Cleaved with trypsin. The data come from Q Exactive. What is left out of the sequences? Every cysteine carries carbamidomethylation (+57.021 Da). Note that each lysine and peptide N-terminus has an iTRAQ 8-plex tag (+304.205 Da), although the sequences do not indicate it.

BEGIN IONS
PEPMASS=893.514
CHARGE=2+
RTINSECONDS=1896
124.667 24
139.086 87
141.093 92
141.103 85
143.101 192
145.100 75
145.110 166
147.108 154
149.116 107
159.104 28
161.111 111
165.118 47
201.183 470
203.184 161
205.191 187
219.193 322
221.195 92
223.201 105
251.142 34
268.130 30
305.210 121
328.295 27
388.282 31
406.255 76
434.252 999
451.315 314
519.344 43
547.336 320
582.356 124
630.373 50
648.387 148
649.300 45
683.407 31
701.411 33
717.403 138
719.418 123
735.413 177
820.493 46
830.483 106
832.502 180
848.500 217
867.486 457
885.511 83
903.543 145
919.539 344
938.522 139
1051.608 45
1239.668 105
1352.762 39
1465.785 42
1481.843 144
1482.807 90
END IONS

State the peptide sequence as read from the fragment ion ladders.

Precursor m/z = 893.514, charge = 2+, neutral mass = 1785.013 Da.

Here is the y series, read from the C-terminus and starting from water plus a proton (19.018):
y1 451.315: +432.297 = K(+304.21)
y2 582.356: +131.041 = M
y3 683.407: +101.051 = T
y5 867.486: +184.079 = a gap that could be P + S
y6 938.522: +71.036 = A
y7 1051.608: +113.086 = L/I
y9 1239.668: +188.060 = a gap that could be G + M, or S + T
y10 1352.762: +113.094 = L/I
What remains between the final y ion and the whole peptide (MH+)? 433.26 = E with the terminal +304.21

Series: b; read from: N-terminus; start: a proton (1.007):
b1 434.252: +433.245 = E with the terminal +304.21
b2 547.336: +113.084 = L/I
b3 648.387: +101.051 = T
b4 735.413: +87.026 = S
b5 848.500: +113.087 = L/I
b6 919.539: +71.039 = A

Combined: ELTSLA[184.079 Da]TMK. These steps give only the mass of each gap. I and L are not distinguished.

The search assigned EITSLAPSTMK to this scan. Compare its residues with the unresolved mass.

PS accounts for the 184.079 gap (calc. 184.085).
Its calculated mass is 1785.017 Da, and the precursor gives 1785.013.

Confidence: 99%
What each peak is: {"305.210": "intact tag", "406.255": "a1", "434.252": "b1", "451.315": "y1", "519.344": "a2", "547.336": "b2", "582.356": "y2", "630.373": "b3-H2O", "648.387": "b3", "683.407": "y3", "717.403": "b4-H2O", "735.413": "b4", "830.483": "b5-H2O", "848.500": "b5", "867.486": "y5", "919.539": "b6", "938.522": "y6", "1051.608": "y7", "1239.668": "y9", "1352.762": "y10"}